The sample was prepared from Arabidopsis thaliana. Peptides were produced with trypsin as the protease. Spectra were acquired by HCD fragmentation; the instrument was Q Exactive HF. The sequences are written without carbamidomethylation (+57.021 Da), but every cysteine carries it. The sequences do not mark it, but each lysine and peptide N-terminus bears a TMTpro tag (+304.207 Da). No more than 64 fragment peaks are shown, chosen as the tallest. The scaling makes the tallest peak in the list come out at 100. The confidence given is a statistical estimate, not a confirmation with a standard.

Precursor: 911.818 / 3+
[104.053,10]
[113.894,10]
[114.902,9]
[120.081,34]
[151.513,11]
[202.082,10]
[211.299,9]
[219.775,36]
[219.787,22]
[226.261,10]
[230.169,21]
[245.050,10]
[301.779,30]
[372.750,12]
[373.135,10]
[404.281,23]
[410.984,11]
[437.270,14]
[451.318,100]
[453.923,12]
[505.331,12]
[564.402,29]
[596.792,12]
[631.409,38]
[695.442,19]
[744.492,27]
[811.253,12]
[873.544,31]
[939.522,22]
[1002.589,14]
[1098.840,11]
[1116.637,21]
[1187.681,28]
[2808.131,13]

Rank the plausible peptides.
VLNLEEGGAFTNSSAEDMLK 0.99

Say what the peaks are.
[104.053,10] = imm. M
[113.894,10] = unassigned
[114.902,9] = unassigned
[120.081,34] = imm. F
[151.513,11] = unassigned
[202.082,10] = int NS
[211.299,9] = unassigned
[219.775,36] = unassigned
[219.787,22] = unassigned
[226.261,10] = unassigned
[230.169,21] = unassigned
[245.050,10] = unassigned
[301.779,30] = unassigned
[372.750,12] = unassigned
[373.135,10] = int EEGG
[404.281,23] = b1
[410.984,11] = unassigned
[437.270,14] = unassigned
[451.318,100] = y1
[453.923,12] = unassigned
[505.331,12] = unassigned
[564.402,29] = y2
[596.792,12] = unassigned
[631.409,38] = b3
[695.442,19] = y3
[744.492,27] = b4
[811.253,12] = unassigned
[873.544,31] = b5
[939.522,22] = y5
[1002.589,14] = b6
[1098.840,11] = unassigned
[1116.637,21] = b8
[1187.681,28] = b9
[2808.131,13] = unassigned

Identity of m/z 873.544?
The ion b5 accounts for m/z 873.544: the first 5 residues (VLNLE), charge 1+.